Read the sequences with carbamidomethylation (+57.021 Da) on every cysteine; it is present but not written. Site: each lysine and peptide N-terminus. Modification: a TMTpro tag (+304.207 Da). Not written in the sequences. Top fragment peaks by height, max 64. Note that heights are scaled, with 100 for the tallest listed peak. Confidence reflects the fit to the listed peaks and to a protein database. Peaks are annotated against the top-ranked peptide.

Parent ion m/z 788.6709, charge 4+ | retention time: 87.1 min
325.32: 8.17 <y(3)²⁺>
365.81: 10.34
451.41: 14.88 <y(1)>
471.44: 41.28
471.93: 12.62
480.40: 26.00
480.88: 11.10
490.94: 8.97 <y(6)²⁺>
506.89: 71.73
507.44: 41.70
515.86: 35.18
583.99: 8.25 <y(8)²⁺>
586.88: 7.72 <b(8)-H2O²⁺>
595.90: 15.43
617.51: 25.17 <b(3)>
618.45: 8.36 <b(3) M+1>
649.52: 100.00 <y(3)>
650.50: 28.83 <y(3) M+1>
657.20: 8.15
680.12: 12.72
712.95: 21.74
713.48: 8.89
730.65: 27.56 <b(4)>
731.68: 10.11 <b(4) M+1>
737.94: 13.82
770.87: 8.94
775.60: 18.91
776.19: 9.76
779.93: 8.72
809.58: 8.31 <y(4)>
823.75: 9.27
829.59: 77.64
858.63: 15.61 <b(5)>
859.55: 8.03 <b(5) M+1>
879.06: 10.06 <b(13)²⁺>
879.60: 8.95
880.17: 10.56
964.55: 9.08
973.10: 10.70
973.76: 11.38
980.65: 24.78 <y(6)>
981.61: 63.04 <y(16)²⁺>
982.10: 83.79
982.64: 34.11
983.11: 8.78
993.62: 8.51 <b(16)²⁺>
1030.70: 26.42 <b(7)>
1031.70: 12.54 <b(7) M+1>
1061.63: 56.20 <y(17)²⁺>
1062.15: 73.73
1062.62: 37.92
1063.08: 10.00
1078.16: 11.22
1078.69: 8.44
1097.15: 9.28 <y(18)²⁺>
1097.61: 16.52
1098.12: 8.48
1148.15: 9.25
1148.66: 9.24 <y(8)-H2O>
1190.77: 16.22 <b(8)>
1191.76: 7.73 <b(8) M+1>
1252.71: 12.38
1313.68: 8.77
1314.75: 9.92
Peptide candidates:
  IQALQTACPDLQLSAASVGNCPTK, highly likely, 90%
Modifications: only the fixed ones | Monoisotopic mass: 3150.6663 Da | Precursor mass error: -3.7 ppm | Intensity explained: 38% | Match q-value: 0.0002 | Protein's organism: Homo sapiens | Order not fixed by the main ion series: I1-A3, P9-L13, S14-A16, S17-V18, G19-N20, P22-T23

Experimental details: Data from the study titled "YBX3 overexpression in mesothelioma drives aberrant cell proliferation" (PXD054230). Biological source: Homo sapiens. Experimental condition: material: cultured cells; extract: OOPS interface (RNA-bound proteins); mixed conditions: mesothelioma patient-derived cell lines 7T, 8T, 13T and healthy primary control cells. The proteins had been digested by trypsin. Fragmentation was carried out by CID, with Orbitrap Fusion Lumos as the instrument. Fragment tolerance: 0.5 m/z.